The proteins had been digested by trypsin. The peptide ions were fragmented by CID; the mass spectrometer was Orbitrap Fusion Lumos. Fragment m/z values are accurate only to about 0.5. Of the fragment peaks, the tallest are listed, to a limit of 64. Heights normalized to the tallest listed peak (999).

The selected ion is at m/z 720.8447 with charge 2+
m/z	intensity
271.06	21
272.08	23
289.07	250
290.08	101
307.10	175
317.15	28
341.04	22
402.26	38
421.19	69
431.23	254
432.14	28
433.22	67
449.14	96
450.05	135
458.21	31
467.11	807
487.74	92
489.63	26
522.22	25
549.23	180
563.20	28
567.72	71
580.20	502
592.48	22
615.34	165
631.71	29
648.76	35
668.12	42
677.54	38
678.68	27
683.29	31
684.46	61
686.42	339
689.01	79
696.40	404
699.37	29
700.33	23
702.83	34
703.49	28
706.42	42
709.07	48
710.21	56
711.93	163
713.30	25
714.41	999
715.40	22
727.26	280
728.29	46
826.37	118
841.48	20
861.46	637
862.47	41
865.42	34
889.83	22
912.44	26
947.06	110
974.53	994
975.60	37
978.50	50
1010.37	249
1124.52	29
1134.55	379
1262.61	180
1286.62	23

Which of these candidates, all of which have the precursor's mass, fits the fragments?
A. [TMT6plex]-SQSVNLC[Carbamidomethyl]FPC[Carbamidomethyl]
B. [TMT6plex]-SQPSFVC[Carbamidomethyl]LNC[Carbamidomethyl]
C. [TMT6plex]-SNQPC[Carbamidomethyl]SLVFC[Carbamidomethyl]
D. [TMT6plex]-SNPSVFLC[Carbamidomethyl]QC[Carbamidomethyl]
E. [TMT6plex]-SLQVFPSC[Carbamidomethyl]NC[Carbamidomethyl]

It's D: [TMT6plex]-SNPSVFLC[Carbamidomethyl]QC[Carbamidomethyl].

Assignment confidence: firm, 99%
Peak identities: y(2)-H2O (289.07), y(2) (307.10), b(1) (317.15), b(2) (431.23), b(2) iso1 (432.14), y(3)-H2O (449.14), y(3)-NH3 (450.05), y(3) (467.11), y(4)-NH3 (563.20), y(4) (580.20), b(4) (615.34), a(5) (686.42), b(5)-H2O (696.40), y(5)-NH3 (710.21), precursor-H2O++ (711.93), b(5) (714.41), b(5) iso1 (715.40), y(5) (727.26), y(5) iso1 (728.29), y(6) (826.37), b(6) (861.46), b(6) iso1 (862.47), b(7) (974.53), b(7) iso1 (975.60), y(8) (1010.37), y(9) (1124.52), b(8) (1134.55), b(9) (1262.61)